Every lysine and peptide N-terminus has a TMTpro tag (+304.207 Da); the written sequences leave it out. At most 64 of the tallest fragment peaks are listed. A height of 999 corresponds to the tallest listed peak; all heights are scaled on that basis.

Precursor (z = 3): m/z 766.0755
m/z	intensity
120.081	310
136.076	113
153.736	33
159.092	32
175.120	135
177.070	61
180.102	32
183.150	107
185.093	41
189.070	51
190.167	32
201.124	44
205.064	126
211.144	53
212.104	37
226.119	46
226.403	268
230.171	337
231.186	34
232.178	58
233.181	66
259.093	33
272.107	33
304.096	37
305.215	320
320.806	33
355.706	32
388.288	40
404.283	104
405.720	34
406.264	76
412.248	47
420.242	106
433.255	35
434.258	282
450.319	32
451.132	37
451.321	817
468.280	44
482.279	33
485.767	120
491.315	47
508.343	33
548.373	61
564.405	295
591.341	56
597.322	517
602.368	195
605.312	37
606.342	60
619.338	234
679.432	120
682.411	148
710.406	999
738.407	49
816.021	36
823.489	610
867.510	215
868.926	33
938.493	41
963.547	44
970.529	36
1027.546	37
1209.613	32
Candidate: EYLIM[Oxidation]GMDGVTSDLK [secure, 99%]
PTMs: oxidation on M5; Calculated mass: 2295.1988 Da; Precursor mass error: +2.6 ppm; Share of listed intensity explained: 61%; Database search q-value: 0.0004; Precursor neutral mass: 2295.205 Da; Order not shown by the fragments: M7-V10, T11-S12
Assigned peaks:
imm Y 136.076
int M[Oxidation]G-28 177.070
int GM 189.070
int VT 201.124
int M[Oxidation]G 205.064
int GMD 304.096
cleaved tag 305.215
a1 406.264
b1 434.258
int M[Oxidation]GMD 451.132
y1 451.321
y2 564.405
b2 597.322
y3 679.432
a3 682.411
b3 710.406
b4 823.489
y5 867.510
b6-64 963.547
b5 970.529
b6 1027.546
b8-64 1209.613

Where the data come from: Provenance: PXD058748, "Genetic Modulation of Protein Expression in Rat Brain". The biological material was derived from Rattus norvegicus. The sample: material: whole brain. Enzymatic digestion was performed using trypsin. Note that the data were acquired on Orbitrap Fusion with HCD fragmentation.